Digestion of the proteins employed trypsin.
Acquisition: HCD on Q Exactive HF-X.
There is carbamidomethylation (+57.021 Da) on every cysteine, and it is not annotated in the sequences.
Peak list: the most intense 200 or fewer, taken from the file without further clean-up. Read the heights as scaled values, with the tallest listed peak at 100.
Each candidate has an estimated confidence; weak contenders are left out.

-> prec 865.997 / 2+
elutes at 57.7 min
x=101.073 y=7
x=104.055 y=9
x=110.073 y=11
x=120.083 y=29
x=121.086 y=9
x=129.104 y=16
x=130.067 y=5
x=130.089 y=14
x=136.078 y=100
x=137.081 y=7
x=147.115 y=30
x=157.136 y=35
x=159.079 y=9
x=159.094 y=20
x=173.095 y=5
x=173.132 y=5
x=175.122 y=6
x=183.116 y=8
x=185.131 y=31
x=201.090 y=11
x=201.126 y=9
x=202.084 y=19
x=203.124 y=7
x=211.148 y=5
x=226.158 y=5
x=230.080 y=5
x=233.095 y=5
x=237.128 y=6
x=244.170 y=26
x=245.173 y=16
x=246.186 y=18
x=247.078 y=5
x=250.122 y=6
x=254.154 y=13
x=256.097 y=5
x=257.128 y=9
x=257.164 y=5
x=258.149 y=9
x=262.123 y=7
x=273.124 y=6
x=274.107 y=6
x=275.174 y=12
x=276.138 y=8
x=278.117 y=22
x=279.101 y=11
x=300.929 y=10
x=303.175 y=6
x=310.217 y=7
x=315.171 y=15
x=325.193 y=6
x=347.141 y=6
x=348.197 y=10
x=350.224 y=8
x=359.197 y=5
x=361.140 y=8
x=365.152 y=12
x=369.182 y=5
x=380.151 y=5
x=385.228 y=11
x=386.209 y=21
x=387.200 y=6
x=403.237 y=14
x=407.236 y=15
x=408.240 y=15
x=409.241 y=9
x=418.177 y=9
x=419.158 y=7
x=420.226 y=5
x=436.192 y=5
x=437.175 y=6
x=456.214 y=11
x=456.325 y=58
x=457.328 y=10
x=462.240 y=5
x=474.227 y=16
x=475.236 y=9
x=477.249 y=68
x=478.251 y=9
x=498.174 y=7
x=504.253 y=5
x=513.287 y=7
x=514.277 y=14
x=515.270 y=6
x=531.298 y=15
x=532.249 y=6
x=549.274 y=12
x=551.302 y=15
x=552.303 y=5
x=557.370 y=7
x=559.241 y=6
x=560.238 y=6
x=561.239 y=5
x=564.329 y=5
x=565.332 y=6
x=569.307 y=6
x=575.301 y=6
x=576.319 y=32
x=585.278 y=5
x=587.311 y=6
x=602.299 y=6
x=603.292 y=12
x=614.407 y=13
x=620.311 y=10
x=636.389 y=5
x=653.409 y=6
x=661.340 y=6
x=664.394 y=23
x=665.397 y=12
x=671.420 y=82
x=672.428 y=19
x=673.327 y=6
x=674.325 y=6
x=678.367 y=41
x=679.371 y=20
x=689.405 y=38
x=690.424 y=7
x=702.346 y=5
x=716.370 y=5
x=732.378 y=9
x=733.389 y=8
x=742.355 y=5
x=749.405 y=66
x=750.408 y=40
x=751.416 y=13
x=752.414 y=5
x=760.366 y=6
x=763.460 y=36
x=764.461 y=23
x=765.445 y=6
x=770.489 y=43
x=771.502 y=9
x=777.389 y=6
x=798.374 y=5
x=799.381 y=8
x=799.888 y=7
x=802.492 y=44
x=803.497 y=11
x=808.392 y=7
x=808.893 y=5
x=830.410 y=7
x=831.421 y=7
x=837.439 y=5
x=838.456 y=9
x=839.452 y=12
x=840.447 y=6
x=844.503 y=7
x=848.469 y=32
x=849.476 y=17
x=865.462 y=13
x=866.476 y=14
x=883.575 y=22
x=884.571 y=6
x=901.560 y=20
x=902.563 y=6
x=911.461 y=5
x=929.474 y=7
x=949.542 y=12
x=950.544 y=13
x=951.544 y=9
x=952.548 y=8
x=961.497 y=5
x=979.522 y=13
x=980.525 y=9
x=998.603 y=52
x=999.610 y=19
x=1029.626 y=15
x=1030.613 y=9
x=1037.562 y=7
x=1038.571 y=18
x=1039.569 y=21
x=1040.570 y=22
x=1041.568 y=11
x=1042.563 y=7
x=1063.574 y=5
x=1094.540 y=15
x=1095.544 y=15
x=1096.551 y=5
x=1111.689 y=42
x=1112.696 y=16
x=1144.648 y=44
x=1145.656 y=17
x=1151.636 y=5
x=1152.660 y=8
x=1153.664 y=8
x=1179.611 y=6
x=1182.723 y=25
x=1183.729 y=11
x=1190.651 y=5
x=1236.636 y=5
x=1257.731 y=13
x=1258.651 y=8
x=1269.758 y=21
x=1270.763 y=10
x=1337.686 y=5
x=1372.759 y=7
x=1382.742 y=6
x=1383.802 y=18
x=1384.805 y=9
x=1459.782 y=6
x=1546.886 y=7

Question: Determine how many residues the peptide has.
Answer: Residue count: 17.

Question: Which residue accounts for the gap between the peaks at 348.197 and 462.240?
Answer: A residue mass of 114.043, that of asparagine (N), matches the observed gap of 114.043.

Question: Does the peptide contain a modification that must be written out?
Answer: No, none to report.

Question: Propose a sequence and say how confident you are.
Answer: AIYNSALDLVGGTPIVK (fairly confident, 90%)

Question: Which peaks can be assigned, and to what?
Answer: 147.12 = y1, 246.19 = y2, 456.33 = y4, 557.37 = y5, 671.42 = y7, 770.49 = y8, 883.58 = y9, 998.60 = y10, 1111.69 = y11, 1182.72 = y12, 1269.76 = y13, 1383.80 = y14, 185.13 = b2, 348.20 = b3, 462.24 = b4, 549.27 = b5, 620.31 = b6, 129.10 = y1-H2O, 130.09 = y1-NH3, 653.41 = y7-H2O, 532.25 = b5-NH3, 602.30 = b6-H2O, 603.29 = b6-NH3, 716.37 = b7-NH3, 830.41 = b8-H2O, 1258.65 = b13-NH3, 157.14 = a2, 273.12 = int. NSA, 310.22 = int. PIV, 347.14 = int. YNS-H2O, 365.15 = int. YNS, 386.21 = int. NSAL, 436.19 = int. YNSA, 136.08 = imm Y, 137.08 = imm Y isotope, 457.33 = y4 isotope, 672.43 = y7 isotope, 831.42 = b8-H2O isotope, 884.57 = y9 isotope, 999.61 = y10 isotope, 1112.70 = y11 isotope, 1183.73 = y12 isotope, 1270.76 = y13 isotope, 1384.81 = y14 isotope
Likely also present: SNLVHLVWNDGTYDMVAFQQQK [z=3] - 202.08 = b2, 275.17 = y2, 315.17 = b3, 403.24 = y3, 531.30 = y4, 551.30 = b5, 678.37 = y5, 749.41 = y6, 763.46 = b7, 949.54 = b8, 979.52 = y8, 1094.54 = y9